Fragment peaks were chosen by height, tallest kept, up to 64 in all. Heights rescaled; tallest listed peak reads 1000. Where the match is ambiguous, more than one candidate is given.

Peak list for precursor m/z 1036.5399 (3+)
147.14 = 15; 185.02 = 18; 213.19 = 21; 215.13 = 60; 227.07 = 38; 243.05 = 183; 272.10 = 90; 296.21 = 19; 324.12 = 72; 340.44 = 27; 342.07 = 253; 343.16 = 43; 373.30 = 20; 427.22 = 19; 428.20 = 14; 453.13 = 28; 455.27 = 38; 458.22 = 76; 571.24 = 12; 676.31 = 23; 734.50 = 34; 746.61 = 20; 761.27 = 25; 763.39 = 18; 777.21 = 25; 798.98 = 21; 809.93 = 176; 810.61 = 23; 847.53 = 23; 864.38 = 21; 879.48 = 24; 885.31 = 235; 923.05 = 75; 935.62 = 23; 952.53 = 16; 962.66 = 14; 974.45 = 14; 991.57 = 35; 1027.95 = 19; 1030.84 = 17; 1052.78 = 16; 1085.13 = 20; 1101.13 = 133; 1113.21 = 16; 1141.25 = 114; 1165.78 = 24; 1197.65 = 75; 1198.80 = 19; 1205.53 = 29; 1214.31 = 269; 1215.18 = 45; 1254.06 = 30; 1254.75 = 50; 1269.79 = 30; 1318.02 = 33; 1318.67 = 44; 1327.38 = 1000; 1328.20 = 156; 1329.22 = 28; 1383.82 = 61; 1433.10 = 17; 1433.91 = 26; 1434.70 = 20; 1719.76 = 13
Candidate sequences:
- EIVIPEPEPSIKGREPSGQEATSTSDLLK (confidence 99%)
PTMs: none
Monoisotopic mass: 3106.6034 Da
Error: -1.8 ppm
Intensity explained: 66%
Bond coverage: 11 of 28
Precursor neutral mass: 3106.598 Da
Peak annotations: 215.13 = a2 | 243.05 = b2 | 324.12 = b3-H2O | 342.07 = b3 | 373.30 = y3 | 455.27 = b4 | 676.31 = y6 | 734.50 = y21+++ | 763.39 = y7 | 809.93 = y23+++ | 864.38 = y8 | 885.31 = y25+++ | 923.05 = y26+++ | 935.62 = y9 | 1101.13 = y21++ | 1165.78 = y22++ | 1214.31 = y23++ | 1269.79 = y24-H2O++ | 1327.38 = y25++ | 1383.82 = y26++

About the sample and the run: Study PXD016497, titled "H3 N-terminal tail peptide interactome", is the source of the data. Species sampled: Xenopus laevis. Experimental condition: material: egg extract; extract: biotinylated H3.3 N-terminal tail peptide pull-down, streptavidin beads. Digestion was done with trypsin. How were the spectra acquired? On Orbitrap Fusion, using HCD. Fragment tolerance: 0.5 m/z.